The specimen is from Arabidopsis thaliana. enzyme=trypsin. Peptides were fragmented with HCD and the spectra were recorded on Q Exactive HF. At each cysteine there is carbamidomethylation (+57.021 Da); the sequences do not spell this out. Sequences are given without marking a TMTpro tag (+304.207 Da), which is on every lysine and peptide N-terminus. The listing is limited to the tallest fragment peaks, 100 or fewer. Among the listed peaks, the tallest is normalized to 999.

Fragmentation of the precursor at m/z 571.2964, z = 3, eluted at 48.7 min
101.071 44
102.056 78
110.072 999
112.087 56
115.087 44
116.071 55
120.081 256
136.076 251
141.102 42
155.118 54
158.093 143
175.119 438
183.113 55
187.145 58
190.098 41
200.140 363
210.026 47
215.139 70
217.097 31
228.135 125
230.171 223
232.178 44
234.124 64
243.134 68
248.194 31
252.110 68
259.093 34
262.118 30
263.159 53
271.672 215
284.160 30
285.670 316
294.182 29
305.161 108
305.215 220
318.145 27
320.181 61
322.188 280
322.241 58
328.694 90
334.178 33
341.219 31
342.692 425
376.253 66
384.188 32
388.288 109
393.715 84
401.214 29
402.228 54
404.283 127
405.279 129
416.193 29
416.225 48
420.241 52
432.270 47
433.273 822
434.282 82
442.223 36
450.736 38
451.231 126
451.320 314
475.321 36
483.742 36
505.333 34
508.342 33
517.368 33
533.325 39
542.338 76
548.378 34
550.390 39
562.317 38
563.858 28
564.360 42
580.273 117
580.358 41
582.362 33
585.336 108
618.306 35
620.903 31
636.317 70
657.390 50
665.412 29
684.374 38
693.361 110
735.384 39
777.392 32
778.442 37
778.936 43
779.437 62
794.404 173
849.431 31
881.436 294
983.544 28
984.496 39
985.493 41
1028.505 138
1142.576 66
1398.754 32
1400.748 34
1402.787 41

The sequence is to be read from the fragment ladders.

Precursor (3+) at m/z 571.2964: neutral mass 1710.867 Da.

The y series goes from the C-terminus, and its starting value is water plus a proton (19.018):
y1 175.119: +156.101 = R
y2 322.188: +147.069 = F
y3 451.231: +129.043 = E
y4 580.273: +129.042 = E
y5 693.361: +113.088 = L/I
y6 794.404: +101.043 = T
y7 881.436: +87.032 = S
y8 1028.505: +147.069 = F
End of the y ladder to MH+: 683.37 = residues not identified by this step

b ladder (N-terminus first), start = proton (1.007):
b1 433.273: +432.266 = Q with the terminal +304.21
b3 684.374: +251.101 = tentatively H + N, order unknown

So far the sequence reads Q<251.101>FSTLEEFR, with masses in place of the unread parts. Leu and Ile weigh the same, so both are written L.

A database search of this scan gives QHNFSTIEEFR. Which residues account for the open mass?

HN accounts for the 251.101 gap (calc. 251.102).
The whole peptide comes to 1710.865 Da, against 1710.867 measured.

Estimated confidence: 0.99
Assignments: Imm-H = 110.072, b1 = 433.273, y1 = 175.119, b3++ = 342.692, b2++ = 285.670, y7 = 881.436, y2 = 322.188, Imm-F = 120.081, cleaved tag = 305.215, y6 = 794.404, y1-NH3 = 158.093, y8 = 1028.505, a1 = 405.279, y3 = 451.231, y4 = 580.273, y5 = 693.361, y2-NH3 = 305.161, Imm-E = 102.056, a2 = 542.338, internal-TI = 215.139, internal-HN = 252.110, internal-IE = 243.134, internal-NF-CO = 234.124, internal-TI-CO = 187.145, Imm-R-NH3 = 112.087, b4++ = 416.225, Imm-Q = 101.071, b5-H2O++ = 450.736, b3 = 684.374, internal-EE = 259.093, b3-NH3++ = 334.178, internal-NF = 262.118